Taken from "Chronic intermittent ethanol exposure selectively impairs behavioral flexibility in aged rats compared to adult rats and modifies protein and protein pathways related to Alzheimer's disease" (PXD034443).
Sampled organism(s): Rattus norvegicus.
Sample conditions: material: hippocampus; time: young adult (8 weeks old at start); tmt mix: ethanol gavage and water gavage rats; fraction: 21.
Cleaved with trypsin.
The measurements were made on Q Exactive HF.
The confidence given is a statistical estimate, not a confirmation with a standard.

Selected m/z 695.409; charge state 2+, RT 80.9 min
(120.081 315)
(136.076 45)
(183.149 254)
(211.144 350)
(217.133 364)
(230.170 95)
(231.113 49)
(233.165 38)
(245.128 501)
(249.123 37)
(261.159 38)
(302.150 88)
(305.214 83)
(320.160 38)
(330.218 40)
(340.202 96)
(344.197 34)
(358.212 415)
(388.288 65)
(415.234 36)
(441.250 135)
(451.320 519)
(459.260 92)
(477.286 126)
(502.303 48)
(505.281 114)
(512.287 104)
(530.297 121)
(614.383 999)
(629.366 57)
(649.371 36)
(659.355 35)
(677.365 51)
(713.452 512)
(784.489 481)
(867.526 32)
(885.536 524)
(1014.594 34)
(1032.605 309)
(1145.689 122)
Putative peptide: FPLFTAVYK[TMTpro]
Conf.: almost certain
Also possible: nothing close
Molecular formula: C64[13C]7H105N11[15N]2O15 | Theoretical neutral mass: 1388.8029 Da | Explained intensity: 93% | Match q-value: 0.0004 | Protein: Glycerol-3-phosphate dehydrogenase [NAD(+)], cytoplasmic (Gpd1, O35077) | Position in protein: 319-327 | Organism: Rattus norvegicus | Observed mass: 1388.803 Da | Residues the ladder does not order: F1-P2
Identified fragments:
F immonium	120.081
Y immonium	136.076
int PL-CO	183.149
int PL	211.144
a2	217.133
int FT-H2O	231.113
int LF-CO	233.165
b2	245.128
int FT	249.123
int LF	261.159
int FTA-H2O	302.150
whole tag	305.214
int FTA	320.160
a3	330.218
b3-H2O	340.202
b3	358.212
y1	451.320
int PLFT	459.260
a4	477.286
b4	505.281
int PLFTA	530.297
y2	614.383
int PLFTAV	629.366
a6	649.371
b6-H2O	659.355
b6	677.365
y3	713.452
y4	784.489
y5-H2O	867.526
y5	885.536
y6-H2O	1014.594
y6	1032.605
y7	1145.689